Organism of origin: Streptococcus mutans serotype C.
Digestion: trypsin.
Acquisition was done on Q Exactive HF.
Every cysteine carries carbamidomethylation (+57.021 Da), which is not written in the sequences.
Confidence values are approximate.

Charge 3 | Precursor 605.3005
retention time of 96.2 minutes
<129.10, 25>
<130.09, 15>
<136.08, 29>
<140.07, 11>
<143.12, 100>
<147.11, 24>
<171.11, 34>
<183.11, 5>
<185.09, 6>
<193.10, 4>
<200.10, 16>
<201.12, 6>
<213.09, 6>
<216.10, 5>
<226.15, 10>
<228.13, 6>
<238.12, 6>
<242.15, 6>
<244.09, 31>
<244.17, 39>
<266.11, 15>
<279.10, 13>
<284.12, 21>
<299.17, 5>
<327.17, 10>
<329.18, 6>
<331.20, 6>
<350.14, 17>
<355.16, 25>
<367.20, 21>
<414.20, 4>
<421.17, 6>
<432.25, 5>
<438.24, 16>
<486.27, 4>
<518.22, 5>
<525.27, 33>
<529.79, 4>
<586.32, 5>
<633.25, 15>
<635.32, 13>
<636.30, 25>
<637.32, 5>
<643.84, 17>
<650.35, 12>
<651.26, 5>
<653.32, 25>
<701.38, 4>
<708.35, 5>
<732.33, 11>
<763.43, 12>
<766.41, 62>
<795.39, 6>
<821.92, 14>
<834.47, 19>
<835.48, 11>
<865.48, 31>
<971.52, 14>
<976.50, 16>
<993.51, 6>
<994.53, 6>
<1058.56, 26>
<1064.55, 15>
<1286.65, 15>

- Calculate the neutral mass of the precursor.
  Neutral mass = 3 × (m/z − 1.00728) = 1812.880 Da.

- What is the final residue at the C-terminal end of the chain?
  Lysine, i.e. K.

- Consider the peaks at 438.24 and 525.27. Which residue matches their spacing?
  Taking the difference yields 87.03, in agreement with serine (S), residue mass 87.03.

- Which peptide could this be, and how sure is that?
  1. ETAAYDVAQVLQSAGYK	high

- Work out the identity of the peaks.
  y1-H2O = 129.10, y1-NH3 = 130.09, imm(Y) = 136.08, y1 = 147.11, internal AQ = 200.10, b2-H2O = 213.09, internal QS = 216.10, internal LQ = 242.15, internal YD = 279.10, b3-H2O = 284.12, internal VAQ = 299.17, y6(2+) = 327.17, internal LQS = 329.18, internal AYD = 350.14, b4-H2O = 355.16, y3 = 367.20, y4 = 438.24, b5-H2O = 518.22, y5 = 525.27, b6-H2O = 633.25, y6-H2O = 635.32, y6-NH3 = 636.30, b6 = 651.26, y6 = 653.32, y7 = 766.41, y8 = 865.48, y9-NH3 = 976.50
Likely also present: AVGDALDLSHALAFTSPK/3 at m/z 604.99, with b2 = 171.11, b3 = 228.13, y2 = 244.17, y3 = 331.20, b5 = 414.20, y4 = 432.25, y6 = 650.35, y7 = 763.43, y8 = 834.47, y9 = 971.52, y10 = 1058.56